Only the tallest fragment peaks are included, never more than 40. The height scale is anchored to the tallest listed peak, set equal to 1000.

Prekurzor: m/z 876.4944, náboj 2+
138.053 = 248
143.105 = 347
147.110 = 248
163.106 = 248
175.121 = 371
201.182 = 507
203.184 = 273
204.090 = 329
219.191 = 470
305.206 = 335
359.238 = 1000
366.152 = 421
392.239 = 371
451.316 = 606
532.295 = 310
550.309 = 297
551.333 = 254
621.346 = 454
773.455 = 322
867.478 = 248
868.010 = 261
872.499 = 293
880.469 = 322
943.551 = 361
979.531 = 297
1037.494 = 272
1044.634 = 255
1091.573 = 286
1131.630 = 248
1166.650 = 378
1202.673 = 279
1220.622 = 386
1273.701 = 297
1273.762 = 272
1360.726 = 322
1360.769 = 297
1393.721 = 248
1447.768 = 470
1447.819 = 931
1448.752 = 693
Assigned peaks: 175.121: y1, 359.238: y3, 773.455: y7, 872.499: y8, 943.551: y9, 1131.630: y11, 1202.673: y12, 1273.701: y13, 1360.726: y14, 392.239: b1, 550.309: b3, 621.346: b4, 880.469: b7, 979.531: b8, 1393.721: b12, 532.295: b3-18, 867.478: parent-18^2
Proposed peptide: [+304.2054]-SSAASTAVSIVDAIR (99%)
PTMs: an iTRAQ 8-plex tag on the N-terminus
Error: +0.6 ppm
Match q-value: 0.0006
Measured neutral mass: 1750.974 Da
Order not shown by the fragments: S5-T6, S9-D12, A13-I14

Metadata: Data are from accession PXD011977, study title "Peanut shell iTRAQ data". Sample: Arachis hypogaea. Recorded for this sample: run type: fraction series; material: shell; extract: high-pH reversed-phase peptide fraction; itraq channels: mixed treatment conditions. The protease here was trypsin. The spectra were recorded on TripleTOF 5600.